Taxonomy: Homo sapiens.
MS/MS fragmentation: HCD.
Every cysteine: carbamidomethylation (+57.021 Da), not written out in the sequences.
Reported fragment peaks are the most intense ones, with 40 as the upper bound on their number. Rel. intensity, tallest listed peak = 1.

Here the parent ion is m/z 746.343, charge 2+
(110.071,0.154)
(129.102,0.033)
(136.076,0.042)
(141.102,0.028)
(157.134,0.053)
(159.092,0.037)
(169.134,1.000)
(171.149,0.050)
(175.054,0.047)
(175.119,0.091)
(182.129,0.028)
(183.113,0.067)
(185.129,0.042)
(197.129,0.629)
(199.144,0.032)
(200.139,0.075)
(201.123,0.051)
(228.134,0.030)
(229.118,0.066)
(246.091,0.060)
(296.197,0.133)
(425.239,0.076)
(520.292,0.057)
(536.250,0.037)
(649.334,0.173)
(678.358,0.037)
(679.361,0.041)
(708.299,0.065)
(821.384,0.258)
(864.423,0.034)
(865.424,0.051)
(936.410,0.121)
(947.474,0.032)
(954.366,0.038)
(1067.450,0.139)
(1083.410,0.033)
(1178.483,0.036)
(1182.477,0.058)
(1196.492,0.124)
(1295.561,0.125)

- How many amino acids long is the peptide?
  The peptide has 13 residues.

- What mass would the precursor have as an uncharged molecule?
  1490.671 Da. Working: subtract the proton mass 1.00728 from the m/z, then multiply by 2.

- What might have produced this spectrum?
  * PVVEMDGDEMTRI: 99%

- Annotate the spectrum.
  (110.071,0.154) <?>
(129.102,0.033) <?>
(136.076,0.042) <?>
(141.102,0.028) <?>
(157.134,0.053) <?>
(159.092,0.037) <?>
(169.134,1.000) <a2+>
(171.149,0.050) <int. VV-CO>
(175.054,0.047) <?>
(175.119,0.091) <?>
(182.129,0.028) <?>
(183.113,0.067) <?>
(185.129,0.042) <?>
(197.129,0.629) <b2+>
(199.144,0.032) <int. VV>
(200.139,0.075) <?>
(201.123,0.051) <int. VE-CO>
(228.134,0.030) <?>
(229.118,0.066) <int. VE>
(246.091,0.060) <?>
(296.197,0.133) <b3+>
(425.239,0.076) <b4+>
(520.292,0.057) <y4+>
(536.250,0.037) <?>
(649.334,0.173) <y5+>
(678.358,0.037) <?>
(679.361,0.041) <?>
(708.299,0.065) <?>
(821.384,0.258) <y7+>
(864.423,0.034) <?>
(865.424,0.051) <?>
(936.410,0.121) <y8+>
(947.474,0.032) <?>
(954.366,0.038) <?>
(1067.450,0.139) <y9+>
(1083.410,0.033) <?>
(1178.483,0.036) <y10-H2O+>
(1182.477,0.058) <?>
(1196.492,0.124) <y10+>
(1295.561,0.125) <y11+>

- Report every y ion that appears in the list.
  y4, y5, y7, y8, y9, y10 and y11.